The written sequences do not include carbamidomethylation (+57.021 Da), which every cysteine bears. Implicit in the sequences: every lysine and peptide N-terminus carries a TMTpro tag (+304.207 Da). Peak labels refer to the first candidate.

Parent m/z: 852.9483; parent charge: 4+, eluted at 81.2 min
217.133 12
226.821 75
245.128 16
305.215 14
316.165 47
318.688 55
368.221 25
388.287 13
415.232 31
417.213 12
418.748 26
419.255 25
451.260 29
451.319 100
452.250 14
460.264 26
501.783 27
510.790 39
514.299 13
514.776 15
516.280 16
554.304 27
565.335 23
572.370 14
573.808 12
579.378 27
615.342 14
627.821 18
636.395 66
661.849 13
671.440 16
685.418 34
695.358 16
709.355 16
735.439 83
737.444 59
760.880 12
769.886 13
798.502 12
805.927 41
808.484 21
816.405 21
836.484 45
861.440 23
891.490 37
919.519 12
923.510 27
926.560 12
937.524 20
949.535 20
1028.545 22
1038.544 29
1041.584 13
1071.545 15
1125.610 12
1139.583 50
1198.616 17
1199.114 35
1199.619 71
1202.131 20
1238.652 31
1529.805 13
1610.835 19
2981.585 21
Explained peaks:
ion	m/z
intact tag	305.215
PFA internal	316.165
PFAV internal	415.232
TPFA internal	417.213
y1	451.319
b1	452.250
PFAVV internal	514.299
b2	565.335
b3-64	572.370
y2	579.378
y3	636.395
b4-64	671.440
b4	735.439
y4	737.444
y5	808.484
b5	836.484
b6-18	919.519
y6	923.510
b6	937.524
y7	1038.544
b8	1125.610
y8	1139.583
y9	1238.652
Peptide: M[Oxidation]IAVTTTSGTGSEVTPFAVVTDDATGQK
Confidence in the match: firm
Mods: oxidation on M1; Formula: C134[13C]14H244N32[15N]4O52S; Mass error: +0.4 ppm; Share of listed intensity explained: 44%; Backbone bonds with an ion: 15 of 27; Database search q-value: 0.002; Measured neutral mass: 3407.764 Da; Residues the ladder does not order: A3-V4, T7-S8, G9-V19

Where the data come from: Peptides were generated by digestion with trypsin. The experiment used Orbitrap Fusion Lumos as its mass spectrometer.